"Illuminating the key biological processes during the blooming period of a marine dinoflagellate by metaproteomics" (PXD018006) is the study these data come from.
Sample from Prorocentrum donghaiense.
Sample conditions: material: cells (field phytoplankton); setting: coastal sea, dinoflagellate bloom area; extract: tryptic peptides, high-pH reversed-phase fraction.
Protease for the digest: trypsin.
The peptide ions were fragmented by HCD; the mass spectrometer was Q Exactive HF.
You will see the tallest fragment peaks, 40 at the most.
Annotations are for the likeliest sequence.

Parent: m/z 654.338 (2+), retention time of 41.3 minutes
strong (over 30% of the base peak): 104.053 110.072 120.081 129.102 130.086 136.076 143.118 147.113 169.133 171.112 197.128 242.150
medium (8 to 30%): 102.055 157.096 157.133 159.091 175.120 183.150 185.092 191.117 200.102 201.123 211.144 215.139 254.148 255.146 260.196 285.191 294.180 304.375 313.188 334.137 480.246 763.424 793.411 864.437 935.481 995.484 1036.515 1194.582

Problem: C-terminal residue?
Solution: Lysine, written K.

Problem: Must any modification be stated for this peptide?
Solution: No, nothing to report.

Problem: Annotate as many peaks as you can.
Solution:
  147.11 y1
  294.18 y2
  480.25 y4
  793.41 y7
  864.44 y8
  995.48 y9
  1194.58 y12
  171.11 b2
  242.15 b3
  313.19 b4
  129.10 y1-H2O
  130.09 y1-NH3
  143.12 a2
  285.19 a4
  200.10 internal GAA
  334.14 internal DAF
  102.06 immonium E
  104.05 immonium M
  120.08 immonium F

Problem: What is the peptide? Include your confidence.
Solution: LGAAMAAEIDAFK (confidence 99%)

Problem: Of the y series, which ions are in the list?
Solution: y1, y2, y4, y7, y8, y9 and y12.

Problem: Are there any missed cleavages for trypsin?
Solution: None were missed.

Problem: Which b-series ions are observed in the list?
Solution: b2, b3 and b4.

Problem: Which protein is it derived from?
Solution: PH domain-containing protein (PCOR1329_LOCUS17705, A0ABN9R586, Prorocentrum cordatum), residues 264 to 276.